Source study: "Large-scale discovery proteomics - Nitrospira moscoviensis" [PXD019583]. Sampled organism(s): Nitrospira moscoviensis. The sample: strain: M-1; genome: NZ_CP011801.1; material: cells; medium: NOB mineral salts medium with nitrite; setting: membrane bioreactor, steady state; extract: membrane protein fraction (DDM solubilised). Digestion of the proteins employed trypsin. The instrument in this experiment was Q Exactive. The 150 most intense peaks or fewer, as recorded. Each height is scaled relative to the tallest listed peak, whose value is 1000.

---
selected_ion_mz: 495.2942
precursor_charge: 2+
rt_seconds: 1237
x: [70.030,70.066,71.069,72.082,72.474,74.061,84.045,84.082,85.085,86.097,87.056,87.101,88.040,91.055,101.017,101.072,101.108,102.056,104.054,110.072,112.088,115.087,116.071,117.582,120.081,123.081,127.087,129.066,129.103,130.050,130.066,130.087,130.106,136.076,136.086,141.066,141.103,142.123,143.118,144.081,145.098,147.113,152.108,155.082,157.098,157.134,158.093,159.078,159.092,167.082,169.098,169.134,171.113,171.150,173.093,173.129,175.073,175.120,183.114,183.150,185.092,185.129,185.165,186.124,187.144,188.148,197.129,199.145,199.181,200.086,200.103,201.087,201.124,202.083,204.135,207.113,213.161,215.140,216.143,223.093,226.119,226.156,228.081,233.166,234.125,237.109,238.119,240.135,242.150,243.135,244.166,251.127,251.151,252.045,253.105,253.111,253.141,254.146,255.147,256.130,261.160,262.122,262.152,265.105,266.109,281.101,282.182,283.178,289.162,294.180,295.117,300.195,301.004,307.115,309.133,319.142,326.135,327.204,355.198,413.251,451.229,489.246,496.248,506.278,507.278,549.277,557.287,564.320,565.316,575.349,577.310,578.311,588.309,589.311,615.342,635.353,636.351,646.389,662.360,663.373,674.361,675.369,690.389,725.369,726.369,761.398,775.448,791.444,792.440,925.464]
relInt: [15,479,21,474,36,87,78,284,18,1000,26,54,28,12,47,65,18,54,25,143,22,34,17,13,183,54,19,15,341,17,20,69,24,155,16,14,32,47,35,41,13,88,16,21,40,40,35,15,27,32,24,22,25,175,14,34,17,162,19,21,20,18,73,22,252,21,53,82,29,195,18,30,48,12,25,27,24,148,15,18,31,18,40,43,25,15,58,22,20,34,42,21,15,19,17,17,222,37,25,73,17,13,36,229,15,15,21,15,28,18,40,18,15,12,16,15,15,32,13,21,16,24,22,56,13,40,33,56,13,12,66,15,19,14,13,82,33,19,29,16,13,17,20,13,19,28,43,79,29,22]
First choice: TLLIYNPR
ID confidence: 0.90
Other candidates: none found
Modifications: none; Chemical formula: C46H76N12O12; Precursor mass error: +3.3 ppm; Backbone bonds with an ion: 4 of 7; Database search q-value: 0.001; Protein: IrrE N-terminal-like domain-containing protein (NITMOv2_2936, A0A0K2GEG0); Residues: 81-88; Protein's organism: Nitrospira moscoviensis; Neutral mass: 988.574 Da; Order taken from the database: T1-L2, Y5-P7
Matched peaks: [(86.097, "imm L/I"), (70.066, "imm P"), (187.144, "a_2+"), (175.120, "y_1+"), (136.076, "imm Y"), (215.140, "b_2+"), (74.061, "a_1+"), (87.101, "imm L/I 13C"), (197.129, "b_2-H2O+"), (775.448, "y_6+"), (549.277, "y_4+"), (158.093, "y_1-NH3+"), (662.360, "y_5+"), (87.056, "imm N"), (112.088, "imm R-NH3"), (71.069, "imm P 13C"), (188.148, "a_2+ 13C"), (216.143, "b_2+ 13C")]